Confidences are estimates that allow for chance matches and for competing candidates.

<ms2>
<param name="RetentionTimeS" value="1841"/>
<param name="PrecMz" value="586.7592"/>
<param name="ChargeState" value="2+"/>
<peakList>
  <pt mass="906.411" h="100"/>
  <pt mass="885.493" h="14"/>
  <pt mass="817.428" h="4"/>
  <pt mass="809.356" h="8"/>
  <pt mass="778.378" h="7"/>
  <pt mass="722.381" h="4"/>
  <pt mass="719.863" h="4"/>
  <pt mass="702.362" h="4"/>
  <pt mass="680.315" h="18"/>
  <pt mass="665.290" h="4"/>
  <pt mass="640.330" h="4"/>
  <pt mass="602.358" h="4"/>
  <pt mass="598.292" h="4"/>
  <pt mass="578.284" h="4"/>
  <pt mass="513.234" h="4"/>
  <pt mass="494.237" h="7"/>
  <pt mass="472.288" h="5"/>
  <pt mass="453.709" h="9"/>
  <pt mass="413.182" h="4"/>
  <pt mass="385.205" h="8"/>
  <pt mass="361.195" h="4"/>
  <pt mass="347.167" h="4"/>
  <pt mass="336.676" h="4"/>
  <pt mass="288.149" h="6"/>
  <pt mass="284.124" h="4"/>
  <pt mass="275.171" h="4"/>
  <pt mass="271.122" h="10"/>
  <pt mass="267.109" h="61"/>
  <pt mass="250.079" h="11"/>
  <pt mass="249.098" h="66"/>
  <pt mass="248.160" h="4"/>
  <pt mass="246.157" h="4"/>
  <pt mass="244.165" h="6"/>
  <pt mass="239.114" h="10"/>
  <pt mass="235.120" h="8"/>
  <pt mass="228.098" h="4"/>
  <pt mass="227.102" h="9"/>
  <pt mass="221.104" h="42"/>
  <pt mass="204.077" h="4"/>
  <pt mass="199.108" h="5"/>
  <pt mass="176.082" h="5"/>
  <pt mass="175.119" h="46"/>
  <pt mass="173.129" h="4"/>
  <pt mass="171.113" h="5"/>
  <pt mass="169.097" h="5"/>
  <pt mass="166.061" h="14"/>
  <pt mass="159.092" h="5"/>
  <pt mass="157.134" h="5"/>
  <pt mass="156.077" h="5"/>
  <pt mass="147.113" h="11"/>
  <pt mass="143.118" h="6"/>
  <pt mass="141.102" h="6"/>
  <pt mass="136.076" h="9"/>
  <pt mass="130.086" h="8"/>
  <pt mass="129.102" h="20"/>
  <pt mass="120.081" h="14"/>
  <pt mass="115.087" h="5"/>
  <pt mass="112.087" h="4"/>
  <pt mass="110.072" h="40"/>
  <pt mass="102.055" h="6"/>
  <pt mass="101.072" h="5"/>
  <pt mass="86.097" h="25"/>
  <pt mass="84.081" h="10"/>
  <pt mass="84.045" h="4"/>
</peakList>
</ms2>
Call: EHPEWFGDR
Confidence: 99%
Chemical formula: C53H69N15O16; Calculated monoisotopic mass: 1171.5047 Da; Precursor error: -0.7 ppm; Backbone bonds with an ion: 6 of 8; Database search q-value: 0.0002; Protein match: Maltooligosyl trehalose synthase ((1, 4)-alpha-D-glucan 1-alpha-D-glucosylmutase) (treY, Q0RNX0); Organism: Frankia alni
Peaks accounted for:
ion	m/z
y1	175.12
y3	347.17
y4	494.24
y5	680.32
y6	809.36
y7	906.41
y7(2+)	453.71
b2	267.11
y8-18(2+)	513.23
b2-18	249.10
a1	102.06
a2	239.11
internal PE-28	199.11
internal PE	227.10
internal HP	235.12
internal PEW	413.18
E-18 immonium	84.05
H immonium	110.07
R-17 immonium	112.09
F immonium	120.08
W immonium	159.09

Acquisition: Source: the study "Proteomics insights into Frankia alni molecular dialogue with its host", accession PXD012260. The analysed material came from Frankia alni ACN14a. Experimental condition: strain: ACN14a. Proteins were digested with trypsin. Spectra from Q Exactive.